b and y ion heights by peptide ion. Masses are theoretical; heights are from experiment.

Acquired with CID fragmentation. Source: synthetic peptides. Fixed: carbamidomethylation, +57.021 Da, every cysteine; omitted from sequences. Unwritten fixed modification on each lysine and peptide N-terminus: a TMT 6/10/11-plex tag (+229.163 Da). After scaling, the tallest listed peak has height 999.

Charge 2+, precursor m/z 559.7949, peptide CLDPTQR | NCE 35
175.119 10 y1+
390.201 20 b1+
501.278 919 y4+
503.285 60 b2+
618.312 999 b3+
944.471 10 b6+

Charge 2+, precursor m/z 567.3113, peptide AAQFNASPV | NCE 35
215.139 440 y2+
302.171 70 y3+
373.208 10 y4+
487.251 20 y5+
500.303 150 b3+
634.320 10 y6+
647.371 20 b4+
761.414 20 b5+
832.451 120 b6+
833.415 50 y8+
919.484 999 b7+

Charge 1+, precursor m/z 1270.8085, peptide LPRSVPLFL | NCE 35
440.307 35 b2+
489.307 105 y4+
588.376 12 y5+
596.408 256 b3+
683.440 256 b4+
782.509 476 b5+
831.509 23 y7+
879.561 35 b6+
928.561 801 y8+
992.645 244 b7+
1139.714 999 b8+

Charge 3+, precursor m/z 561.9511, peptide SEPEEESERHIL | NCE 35
245.186 20 y2+
269.677 10 y4++
377.714 30 y6++
442.235 50 y7++
446.245 100 b2+
506.757 70 y8++
538.346 50 y4+
543.298 70 b3+
619.804 60 y10++
651.804 70 b9++
667.389 40 y5+
672.340 90 b4+
720.334 999 b10++
754.421 70 y6+
776.876 50 b11++
801.383 60 b5+
883.463 10 y7+
930.425 20 b6+

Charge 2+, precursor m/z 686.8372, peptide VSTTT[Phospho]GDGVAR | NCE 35
246.156 20 y2+
329.239 130 b1+
345.224 40 y3+
402.246 959 y4+
416.271 60 b2+
479.206 10 y9++
517.318 90 b3+
522.721 10 y10++
574.294 999 y6+
618.366 140 b4+
755.308 30 y7+
799.380 20 b5+
856.356 70 y8+
957.404 30 y9+
971.428 460 b7+
1028.450 40 b8+
1044.436 70 y10+
1127.518 40 b9+
1198.555 50 b10+

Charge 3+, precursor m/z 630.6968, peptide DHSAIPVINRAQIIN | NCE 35
246.145 50 y2+
285.148 10 b3++
320.666 50 b4++
345.197 20 b1+
359.229 30 y3+
377.208 130 b5++
425.735 30 b6++
475.269 60 b7++
487.287 30 y4+
531.811 40 b8++
558.325 20 y5+
569.288 360 b3+
588.832 20 b9++
640.325 50 b4+
666.883 60 b10++
702.401 140 b11++
714.426 10 y6+
753.409 260 b5+
766.431 480 b12++
822.973 999 b13++
828.469 30 y7+
879.515 549 b14++
941.553 30 y8+
1137.674 70 y10+

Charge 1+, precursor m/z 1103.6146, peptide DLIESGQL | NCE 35
345.197 170 b1+
458.281 290 b2+
571.365 440 b3+
700.408 669 b4+
759.425 60 y7+
787.440 370 b5+
844.461 290 b6+
972.520 999 b7+

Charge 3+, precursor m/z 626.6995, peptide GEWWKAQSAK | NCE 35
188.642 20 y1++
287.192 70 b1+
376.276 300 y1+
416.234 430 b2+
447.313 260 y2+
534.345 599 y3+
545.853 340 y6++
573.329 759 b5++
602.314 220 b3+
608.848 420 b6++
638.893 320 y7++
662.403 310 y4+
672.877 989 b7++
716.393 420 b8++
731.932 999 y8++
733.441 739 y5+
751.911 250 b9++
788.393 200 b4+
796.453 160 y9++
1090.698 30 y6+
1145.651 40 b5+
1216.688 30 b6+
1276.778 20 y7+
1344.746 20 b7+

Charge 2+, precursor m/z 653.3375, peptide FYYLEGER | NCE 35
304.162 20 y2+
361.183 629 y3+
377.239 330 b1+
490.226 100 y4+
540.302 549 b2+
603.310 130 y5+
703.365 400 b3+
766.373 280 y6+
816.449 460 b4+
929.436 649 y7+
945.492 999 b5+
1002.513 170 b6+
1131.556 470 b7+

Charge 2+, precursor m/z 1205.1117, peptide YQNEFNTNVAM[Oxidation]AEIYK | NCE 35
376.276 250 y1+
521.292 250 b2+
539.339 999 y2+
635.335 250 b3+
652.423 749 y3+
764.378 749 b4+
781.466 250 y4+
852.503 500 y5+
911.446 500 b5+
1025.489 749 b6+
1070.575 500 y7+
1126.537 500 b7+
1240.580 749 b8+
1339.648 999 b9+
1410.685 749 b10+
1757.800 250 b13+

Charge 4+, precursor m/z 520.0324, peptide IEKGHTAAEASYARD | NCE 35
262.627 10 y4++
290.146 30 y2+
306.143 20 y5++
341.661 120 y6++
343.254 20 b1+
361.183 280 y3+
375.566 330 b6+++
397.851 20 y11+++
399.245 370 b7+++
406.183 20 y7++
415.281 30 b3++
416.858 170 y12+++
422.924 549 b8+++
441.701 70 y8++
443.792 80 b4++
465.938 999 b9+++
472.297 50 b2+
477.220 60 y9++
489.617 859 b10+++
512.321 230 b5++
524.246 60 y4+
535.944 10 y13+++
562.845 90 b6++
572.982 30 b12+++
578.958 20 y14+++
596.273 40 y11++
598.364 150 b7++
611.278 460 y5+
624.784 40 y12++
633.882 150 b8++
648.695 20 b14+++
682.315 330 y6+
698.403 150 b9++
733.922 40 b10++
777.438 20 b11++
811.358 180 y7+
882.395 220 y8+
953.432 30 y9+